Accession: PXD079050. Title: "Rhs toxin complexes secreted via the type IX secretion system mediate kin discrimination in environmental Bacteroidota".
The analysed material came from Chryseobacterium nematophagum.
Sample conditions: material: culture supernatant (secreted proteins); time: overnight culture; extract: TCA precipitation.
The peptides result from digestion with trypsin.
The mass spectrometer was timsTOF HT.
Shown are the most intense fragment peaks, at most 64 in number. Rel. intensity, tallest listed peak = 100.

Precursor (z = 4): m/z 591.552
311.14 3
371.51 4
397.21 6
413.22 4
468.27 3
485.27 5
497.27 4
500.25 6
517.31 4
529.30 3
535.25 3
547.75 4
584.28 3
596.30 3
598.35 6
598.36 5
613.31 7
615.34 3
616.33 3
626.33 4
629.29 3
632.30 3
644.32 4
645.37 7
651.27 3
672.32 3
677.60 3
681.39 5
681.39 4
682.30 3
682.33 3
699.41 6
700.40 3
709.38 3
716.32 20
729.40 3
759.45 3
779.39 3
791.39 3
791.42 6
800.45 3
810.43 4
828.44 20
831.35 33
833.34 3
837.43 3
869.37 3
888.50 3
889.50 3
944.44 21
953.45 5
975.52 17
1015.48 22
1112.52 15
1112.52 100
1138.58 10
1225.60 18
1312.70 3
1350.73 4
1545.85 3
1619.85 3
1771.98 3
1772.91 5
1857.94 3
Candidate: ALDKGITEFYLPAIDSESHEK, 99%
Elemental formula: C106H163N25O36
Calculated mass: 2362.1693 Da
Matched intensity: 69%
Cleavages seen: 14 of 20
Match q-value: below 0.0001
Source protein: TatD family deoxyribonuclease (D1632_14710, A0A3M7L7U0)
Species: Chryseobacterium nematophagum
Order not fixed by the main ion series: A1-G5, H19-K21
What each peak is: y3+ (413.22); y4+ (500.25); y5+ (629.29); y6+ (716.32); y7+ (831.35); y8+ (944.44); y9+ (1015.48); y10+ (1112.52); y10+++ (371.51); y11+ (1225.60); y11++ (613.31); b5+ (485.27); b6+ (598.36); b7+ (699.41); b8+ (828.44); b9+ (975.52); b10+ (1138.58); b11++ (626.33); y10-H2O++ (547.75); b7-H2O+ (681.39); b8-H2O+ (810.43); a8+ (800.45); int(FY) (311.14); int(PAID) (397.21)